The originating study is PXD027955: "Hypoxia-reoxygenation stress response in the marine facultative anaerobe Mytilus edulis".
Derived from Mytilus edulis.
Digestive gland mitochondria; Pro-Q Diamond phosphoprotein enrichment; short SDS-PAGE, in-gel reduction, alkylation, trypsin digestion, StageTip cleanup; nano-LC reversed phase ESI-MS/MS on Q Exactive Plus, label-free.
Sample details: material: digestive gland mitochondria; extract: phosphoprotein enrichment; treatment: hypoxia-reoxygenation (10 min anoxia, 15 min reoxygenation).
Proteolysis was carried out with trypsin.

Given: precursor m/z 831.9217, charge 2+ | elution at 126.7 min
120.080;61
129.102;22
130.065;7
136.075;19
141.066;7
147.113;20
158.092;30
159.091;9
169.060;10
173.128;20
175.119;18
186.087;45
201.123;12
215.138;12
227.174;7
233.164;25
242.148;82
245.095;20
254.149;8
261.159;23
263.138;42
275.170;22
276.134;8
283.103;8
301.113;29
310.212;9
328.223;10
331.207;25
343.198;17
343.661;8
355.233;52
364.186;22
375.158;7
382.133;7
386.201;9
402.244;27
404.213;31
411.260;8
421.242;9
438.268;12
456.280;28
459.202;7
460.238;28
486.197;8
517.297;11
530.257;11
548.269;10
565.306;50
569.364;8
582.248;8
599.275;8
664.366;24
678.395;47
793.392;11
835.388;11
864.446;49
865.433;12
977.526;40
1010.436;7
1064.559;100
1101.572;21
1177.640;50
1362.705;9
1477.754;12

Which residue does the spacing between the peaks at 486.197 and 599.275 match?
The two peaks differ by 113.078; this matches leucine or isoleucine (L/I), residue mass 113.084.

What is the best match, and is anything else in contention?
NADGQLSLAEFIEGAK, probability 99%

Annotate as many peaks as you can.
120.08 is imm F; 129.10 is y1-H2O; 147.11 is y1; 158.09 is a2; 169.06 is b2-NH3; 186.09 is b2; 201.12 is y2-NH3; 233.16 is int. FI-CO; 242.15 is int. QL; 261.16 is int. FI; 275.17 is y3; 283.10 is b3-H2O; 301.11 is b3; 386.20 is y4-H2O; 404.21 is y4; 486.20 is b5; 517.30 is y5; 582.25 is b6-NH3; 599.28 is b6; 664.37 is y6; 864.45 is y8; 977.53 is y9; 1064.56 is y10; 1177.64 is y11; 1362.71 is y13; 1477.75 is y14

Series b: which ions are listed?
b2, b3, b5 and b6.